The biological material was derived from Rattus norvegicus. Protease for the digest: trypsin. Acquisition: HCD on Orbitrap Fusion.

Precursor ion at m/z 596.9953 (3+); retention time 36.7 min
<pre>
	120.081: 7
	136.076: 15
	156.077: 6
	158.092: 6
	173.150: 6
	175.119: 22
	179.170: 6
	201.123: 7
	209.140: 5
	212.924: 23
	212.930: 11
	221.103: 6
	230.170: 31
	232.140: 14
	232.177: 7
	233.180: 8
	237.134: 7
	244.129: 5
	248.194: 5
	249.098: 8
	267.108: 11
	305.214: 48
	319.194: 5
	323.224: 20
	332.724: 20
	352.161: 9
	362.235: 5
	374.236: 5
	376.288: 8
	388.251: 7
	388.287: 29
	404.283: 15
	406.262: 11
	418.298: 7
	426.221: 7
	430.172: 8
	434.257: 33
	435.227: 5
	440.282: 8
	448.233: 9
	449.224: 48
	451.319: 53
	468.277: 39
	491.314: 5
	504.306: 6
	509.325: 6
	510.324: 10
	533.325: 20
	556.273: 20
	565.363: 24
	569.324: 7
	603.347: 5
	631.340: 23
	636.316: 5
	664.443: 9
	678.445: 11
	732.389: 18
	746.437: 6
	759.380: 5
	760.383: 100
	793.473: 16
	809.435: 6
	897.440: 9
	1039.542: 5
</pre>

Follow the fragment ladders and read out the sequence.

Precursor m/z 596.9953, charge 3+, neutral mass 1787.964 Da.

y fragments, read from the C-terminus, starting with one water and one proton (19.018):
y1 451.319: +432.301 = K(+304.21)
y2 565.363: +114.044 = N
y3 678.445: +113.082 = L/I
y4 793.473: +115.028 = D
MH+ minus the last y ion: 995.50 = a stretch that the mass alone does not identify

b ions in order from the N-terminus, measured from a proton (1.007):
b1 468.277: +467.270 = Y with the terminal +304.21
b2 631.340: +163.063 = Y
b3 760.383: +129.043 = E
b4 897.440: +137.057 = H

Joining the ladders at b 897.440 and y 793.473: 99.07 = V

Spectrum assigned to [+304.2071]-YYEHVDINK[+304.2071] (calc. 1787.970 Da). The ladders do not distinguish L from I.

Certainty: 0.99
Fragment ions: 136.076: Imm-Y, 209.140: internal-HV-28, 237.134: internal-HV, 249.098: internal-EH-18, 267.108: internal-EH, 305.214: tag ion, 352.161: internal-HVD, 430.172: internal-YEH, 440.282: a1, 449.224: b4^2, 451.319: y1, 468.277: b1, 556.273: b6^2, 565.363: y2, 603.347: a2, 631.340: b2, 678.445: y3, 732.389: a3, 760.383: b3, 793.473: y4, 897.440: b4